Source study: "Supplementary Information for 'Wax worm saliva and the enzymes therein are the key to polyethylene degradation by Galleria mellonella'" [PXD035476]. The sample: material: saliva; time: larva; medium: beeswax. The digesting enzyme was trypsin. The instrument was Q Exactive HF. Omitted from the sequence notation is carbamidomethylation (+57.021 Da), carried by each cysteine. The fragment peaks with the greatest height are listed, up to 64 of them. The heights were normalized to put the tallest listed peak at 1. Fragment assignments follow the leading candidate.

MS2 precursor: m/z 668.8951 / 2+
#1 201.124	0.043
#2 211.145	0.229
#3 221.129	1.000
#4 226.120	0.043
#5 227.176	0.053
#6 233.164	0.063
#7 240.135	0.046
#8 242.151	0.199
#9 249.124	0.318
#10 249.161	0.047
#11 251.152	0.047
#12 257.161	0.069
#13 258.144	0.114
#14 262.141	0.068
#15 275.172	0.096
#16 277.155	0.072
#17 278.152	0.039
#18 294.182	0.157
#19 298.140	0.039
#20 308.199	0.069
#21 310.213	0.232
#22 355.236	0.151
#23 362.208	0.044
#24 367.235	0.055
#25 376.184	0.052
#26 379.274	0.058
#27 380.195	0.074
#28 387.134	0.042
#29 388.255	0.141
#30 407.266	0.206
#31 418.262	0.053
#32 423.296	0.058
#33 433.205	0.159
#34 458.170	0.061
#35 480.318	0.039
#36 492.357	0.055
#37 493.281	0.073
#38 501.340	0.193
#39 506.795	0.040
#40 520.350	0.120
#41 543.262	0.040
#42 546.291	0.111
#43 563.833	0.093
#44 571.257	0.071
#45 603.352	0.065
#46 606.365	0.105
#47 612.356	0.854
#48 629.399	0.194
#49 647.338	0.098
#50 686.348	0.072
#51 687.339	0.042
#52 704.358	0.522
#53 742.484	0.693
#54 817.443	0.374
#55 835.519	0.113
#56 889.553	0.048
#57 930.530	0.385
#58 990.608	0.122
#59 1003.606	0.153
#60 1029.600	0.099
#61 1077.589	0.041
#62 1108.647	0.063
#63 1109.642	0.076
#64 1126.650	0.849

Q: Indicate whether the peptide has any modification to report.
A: No, nothing to report.

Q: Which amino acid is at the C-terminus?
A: Lysine, symbol K.

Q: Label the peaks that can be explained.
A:
* 262.14 = y2
* 376.18 = y3
* 433.21 = y4
* 546.29 = y5
* 647.34 = y6
* 704.36 = y7
* 817.44 = y8
* 930.53 = y9
* 1029.60 = y10
* 1126.65 = y11
* 563.83 = y11 2+
* 612.36 = y12 2+
* 211.15 = b2
* 308.20 = b3
* 407.27 = b4
* 520.35 = b5
* 686.35 = y7-H2O
* 687.34 = y7-NH3
* 1108.65 = y11-H2O
* 603.35 = y12-H2O 2+
* 379.27 = a4
* 492.36 = a5
* 227.18 = internal LI
* 294.18 = internal PPV
* 310.21 = internal PVL
* 423.30 = internal PVLI
* 480.32 = internal PVLIG
* 1109.64 = y11-H2O 13C

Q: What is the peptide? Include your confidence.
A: LPPVLIGTLGNDK, probability 99%

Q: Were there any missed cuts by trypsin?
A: No.

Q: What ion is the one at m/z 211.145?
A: Ion b2 is the peak at m/z 211.145: the first 2 residues (LP), charge 1+.

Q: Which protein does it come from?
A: Cytosolic non-specific dipeptidase (LOC113522953, A0ABM3MRE5), residues 124 to 136.